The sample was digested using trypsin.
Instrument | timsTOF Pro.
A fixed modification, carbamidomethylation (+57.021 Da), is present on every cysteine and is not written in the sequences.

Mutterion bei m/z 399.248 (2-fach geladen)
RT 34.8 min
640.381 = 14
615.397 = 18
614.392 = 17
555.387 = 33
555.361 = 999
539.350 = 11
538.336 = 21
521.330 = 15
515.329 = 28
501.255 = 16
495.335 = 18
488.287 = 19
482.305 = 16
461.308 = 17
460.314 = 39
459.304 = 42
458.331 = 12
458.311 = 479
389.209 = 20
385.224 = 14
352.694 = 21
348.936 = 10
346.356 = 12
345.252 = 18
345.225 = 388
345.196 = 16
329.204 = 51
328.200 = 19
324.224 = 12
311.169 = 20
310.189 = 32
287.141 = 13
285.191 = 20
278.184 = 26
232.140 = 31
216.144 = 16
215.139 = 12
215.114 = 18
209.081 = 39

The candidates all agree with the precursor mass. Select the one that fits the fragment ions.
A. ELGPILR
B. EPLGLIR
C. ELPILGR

The answer is ELPILGR, option C. Count the b and y ions that match: 2 for A, 1 for B and 5 for C.

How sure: confident, 98%
Annotated peaks: 215.11 (y2-17) | 215.14 (a2) | 232.14 (y2) | 278.18 (y5^2) | 328.20 (y3-17) | 345.23 (y3) | 458.31 (y4) | 538.34 (y5-17) | 555.36 (y5)